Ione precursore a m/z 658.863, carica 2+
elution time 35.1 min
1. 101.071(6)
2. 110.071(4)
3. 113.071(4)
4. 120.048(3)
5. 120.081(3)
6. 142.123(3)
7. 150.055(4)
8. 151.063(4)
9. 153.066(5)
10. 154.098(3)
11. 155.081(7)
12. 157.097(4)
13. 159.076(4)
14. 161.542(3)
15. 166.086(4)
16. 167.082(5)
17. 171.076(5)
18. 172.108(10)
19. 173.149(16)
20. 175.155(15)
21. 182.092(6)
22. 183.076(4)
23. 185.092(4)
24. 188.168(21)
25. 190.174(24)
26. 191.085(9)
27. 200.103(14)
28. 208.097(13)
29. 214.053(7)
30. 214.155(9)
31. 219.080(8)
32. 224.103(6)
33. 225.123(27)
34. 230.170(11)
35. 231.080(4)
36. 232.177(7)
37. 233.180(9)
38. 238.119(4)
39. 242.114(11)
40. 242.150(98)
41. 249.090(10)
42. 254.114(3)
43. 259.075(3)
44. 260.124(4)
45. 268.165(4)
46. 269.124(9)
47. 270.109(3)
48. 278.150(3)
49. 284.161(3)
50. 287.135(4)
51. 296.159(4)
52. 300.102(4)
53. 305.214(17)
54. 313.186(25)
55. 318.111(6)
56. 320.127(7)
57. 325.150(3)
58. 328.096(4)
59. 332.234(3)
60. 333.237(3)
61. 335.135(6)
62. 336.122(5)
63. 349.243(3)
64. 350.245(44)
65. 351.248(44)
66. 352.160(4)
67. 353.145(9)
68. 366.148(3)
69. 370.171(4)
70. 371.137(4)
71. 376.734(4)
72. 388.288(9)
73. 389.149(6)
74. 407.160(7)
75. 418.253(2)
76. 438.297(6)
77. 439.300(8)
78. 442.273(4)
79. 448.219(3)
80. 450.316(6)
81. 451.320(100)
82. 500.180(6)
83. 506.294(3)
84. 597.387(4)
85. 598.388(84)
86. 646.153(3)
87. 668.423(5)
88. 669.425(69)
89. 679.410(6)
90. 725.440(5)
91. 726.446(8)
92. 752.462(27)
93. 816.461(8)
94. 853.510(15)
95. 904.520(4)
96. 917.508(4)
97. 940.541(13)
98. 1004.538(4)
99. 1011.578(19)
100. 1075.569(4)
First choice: IQASTM[+15.9949]AFK[+304.2071]
Certainty: confident, 99%
Modifications: oxidation on M6 and a TMTpro tag on K9
Molecular formula: C52[13C]7H98N12[15N]2O17S
Backbone bonds with an ion: 7 of 8
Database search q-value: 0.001
Protein's organism: Homo sapiens
Ion assignments: 451.32 y1; 598.39 y2; 669.43 y3; 816.46 y4; 917.51 y5; 1004.54 y6; 1075.57 y7; 242.15 b2; 313.19 b3; 752.46 y4-CH4SO; 853.51 y5-CH4SO; 940.54 y6-CH4SO; 1011.58 y7-CH4SO; 225.12 b2-NH3; 296.16 b3-NH3; 214.16 a2; 242.11 int AST-H2O; 260.12 int AST; 269.12 int QAS-H2O; 287.14 int QAS; 318.11 int STM[+15.9949]-H2O; 320.13 int TM[+15.9949]A; 336.12 int STM[+15.9949]; 366.15 int M[+15.9949]AF; 407.16 int ASTM[+15.9949]; 101.07 Imm-Q; 120.08 Imm-F; 305.21 whole tag

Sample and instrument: Organism of origin: Homo sapiens. Sample conditions: strain: HEK293; material: cells; fraction: 8. Proteolytic enzyme: trypsin. MS/MS on Q Exactive, fragmentation by HCD.